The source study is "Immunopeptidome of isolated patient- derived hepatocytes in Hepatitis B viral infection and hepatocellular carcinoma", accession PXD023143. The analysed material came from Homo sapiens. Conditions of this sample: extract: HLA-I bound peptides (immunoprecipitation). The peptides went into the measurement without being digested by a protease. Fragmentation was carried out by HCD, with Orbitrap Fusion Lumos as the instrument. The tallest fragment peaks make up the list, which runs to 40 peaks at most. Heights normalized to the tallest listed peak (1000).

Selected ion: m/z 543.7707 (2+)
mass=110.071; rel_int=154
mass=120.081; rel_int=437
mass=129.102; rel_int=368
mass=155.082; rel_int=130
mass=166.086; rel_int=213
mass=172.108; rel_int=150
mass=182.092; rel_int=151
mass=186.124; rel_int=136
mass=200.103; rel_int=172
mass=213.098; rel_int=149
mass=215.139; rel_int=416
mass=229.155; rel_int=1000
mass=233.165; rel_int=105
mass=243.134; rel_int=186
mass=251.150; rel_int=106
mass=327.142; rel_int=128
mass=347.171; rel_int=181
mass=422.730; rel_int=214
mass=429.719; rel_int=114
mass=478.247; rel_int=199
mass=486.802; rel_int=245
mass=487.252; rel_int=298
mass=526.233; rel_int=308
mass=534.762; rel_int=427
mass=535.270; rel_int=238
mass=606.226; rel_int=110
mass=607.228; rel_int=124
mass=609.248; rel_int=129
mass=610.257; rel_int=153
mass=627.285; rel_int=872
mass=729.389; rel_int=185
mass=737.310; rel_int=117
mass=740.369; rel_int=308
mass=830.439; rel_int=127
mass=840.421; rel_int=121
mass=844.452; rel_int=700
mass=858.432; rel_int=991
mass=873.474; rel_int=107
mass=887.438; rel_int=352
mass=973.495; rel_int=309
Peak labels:
- 110.071: immonium H
- 120.081: immonium F
- 172.108: a2
- 182.092: b2-H2O
- 200.103: b2
- 213.098: y2
- 327.142: y3
- 347.171: b3
- 526.233: y5
- 534.762: prec-H2O++
- 610.257: y6-NH3
- 627.285: y6
- 740.369: y7
- 887.438: y8
Best candidate: QAFITAQNHG
Certainty: high, 99%
PTMs: none
Elemental formula: C47H71N15O15
Theoretical neutral mass: 1085.5254 Da
Mass error: +1.3 ppm
Explained intensity: 36%
Backbone bonds with an ion: 6 of 9
Neutral mass: 1085.527 Da
Order not shown by the fragments: Q1-A2, A6-Q7, H9-G10
Probable second peptide in the scan: LESDRKEPL/2 at m/z 543.79, with y2 229.155, b2 243.134, b6 729.389, y7 844.452, b7 858.432, y8 973.495